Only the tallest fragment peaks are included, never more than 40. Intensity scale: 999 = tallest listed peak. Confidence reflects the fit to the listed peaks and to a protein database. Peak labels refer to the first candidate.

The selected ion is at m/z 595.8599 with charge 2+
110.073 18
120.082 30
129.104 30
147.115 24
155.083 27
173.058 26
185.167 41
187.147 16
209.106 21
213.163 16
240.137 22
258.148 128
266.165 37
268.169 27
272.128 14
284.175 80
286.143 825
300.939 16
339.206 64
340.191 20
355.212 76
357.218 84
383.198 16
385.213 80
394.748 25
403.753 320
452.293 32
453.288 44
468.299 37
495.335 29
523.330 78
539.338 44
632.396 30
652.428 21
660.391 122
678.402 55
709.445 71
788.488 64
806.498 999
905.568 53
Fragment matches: 147.12: y1 +K, 284.18: y2 +H, 355.21: y3 +A, 468.30: y4 +L, 539.34: y5 +A, 652.43: y6 +L, 709.45: y7 +G, 806.50: y8 +P, 403.75: y8++, 905.57: y9 +V, 453.29: y9++, 173.06: b2 +GD, 286.14: b3 +I, 385.21: b4 +V, 129.10: y1-H2O, 266.17: y2-H2O, 258.15: a3, 357.22: a4, 155.08: int(PG), 185.17: int(IV-CO), 209.11: int(AH), 213.16: int(IV), 268.17: int(PGL), 339.21: int(PGLA), 452.29: int(PGLAL), 523.33: int(PGLALA), 110.07: H immonium
Top candidate: GDIVPGLALAHK
Certainty: 0.99
Monoisotopic mass: 1189.6819 Da
Mass error: +19.6 ppm
Bonds covered: 10 of 11
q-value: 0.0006
Measured neutral mass: 1189.705 Da
Cleavage: one end was not made by the enzyme
Order not shown by the fragments: G1-D2

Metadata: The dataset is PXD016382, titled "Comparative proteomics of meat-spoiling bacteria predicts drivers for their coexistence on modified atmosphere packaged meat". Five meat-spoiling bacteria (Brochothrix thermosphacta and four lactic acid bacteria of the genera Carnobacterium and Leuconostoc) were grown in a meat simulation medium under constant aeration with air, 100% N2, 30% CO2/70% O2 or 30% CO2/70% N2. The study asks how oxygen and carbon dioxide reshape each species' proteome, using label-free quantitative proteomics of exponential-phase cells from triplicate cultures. Experimental condition: material: bacterial cells; medium: meat simulation medium; time: exponential growth phase. The peptides come from proteins digested with trypsin. Fragmentation by HCD; spectra measured on Q Exactive HF-X.